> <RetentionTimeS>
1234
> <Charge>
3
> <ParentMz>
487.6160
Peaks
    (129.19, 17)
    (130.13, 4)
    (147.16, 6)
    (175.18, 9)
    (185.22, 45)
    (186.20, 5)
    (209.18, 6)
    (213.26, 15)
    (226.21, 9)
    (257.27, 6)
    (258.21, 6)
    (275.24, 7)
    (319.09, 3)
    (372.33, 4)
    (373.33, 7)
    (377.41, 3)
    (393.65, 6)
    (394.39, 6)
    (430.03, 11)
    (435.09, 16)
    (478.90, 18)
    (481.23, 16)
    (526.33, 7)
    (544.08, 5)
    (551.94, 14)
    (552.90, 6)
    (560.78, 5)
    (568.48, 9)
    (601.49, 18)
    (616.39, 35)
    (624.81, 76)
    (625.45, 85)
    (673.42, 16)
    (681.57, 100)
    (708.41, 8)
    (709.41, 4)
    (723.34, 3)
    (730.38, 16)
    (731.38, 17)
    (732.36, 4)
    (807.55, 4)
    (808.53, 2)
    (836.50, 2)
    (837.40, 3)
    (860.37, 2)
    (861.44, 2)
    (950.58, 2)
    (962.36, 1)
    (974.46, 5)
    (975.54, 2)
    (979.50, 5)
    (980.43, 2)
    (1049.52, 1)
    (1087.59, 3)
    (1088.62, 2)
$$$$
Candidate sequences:
* VLIRPEVQNHQK - secure, 99%
Calculated mass: 1459.8259 Da
Precursor mass error: +0.2 ppm
Share of listed intensity explained: 50%
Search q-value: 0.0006
Protein match: Pleckstrin homology domain containing, family A member 5 (Plekha5, E9Q6H8)
Location: 305-316
Peaks accounted for: y1 +K 147.16, y2 +Q 275.24, y4 +NH 526.33, y6 2+ +VQ 377.41, y8 +PE 979.50, y9 2+ +R 568.48, y10 2+ +I 624.81, y11 2+ +L 681.57, b2 +VL 213.26, b6 708.41, b7 +V 807.55, y1-H2O 129.19, y2-H2O 257.27, y2-NH3 258.21, y3-H2O 394.39, y8-H2O 2+ 481.23, a2 185.22, b6 13C 709.41, b7 13C 808.53, y8 13C 980.43

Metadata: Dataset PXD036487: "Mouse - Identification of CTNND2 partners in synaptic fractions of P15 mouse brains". Origin (species): Mus musculus. The sample: strain: Swiss; material: brain synaptic membrane fraction; time: postnatal day 15. The digest was prepared with trypsin. Data were collected with HCD fragmentation on Orbitrap Fusion. Fragment tolerance: 0.5 m/z.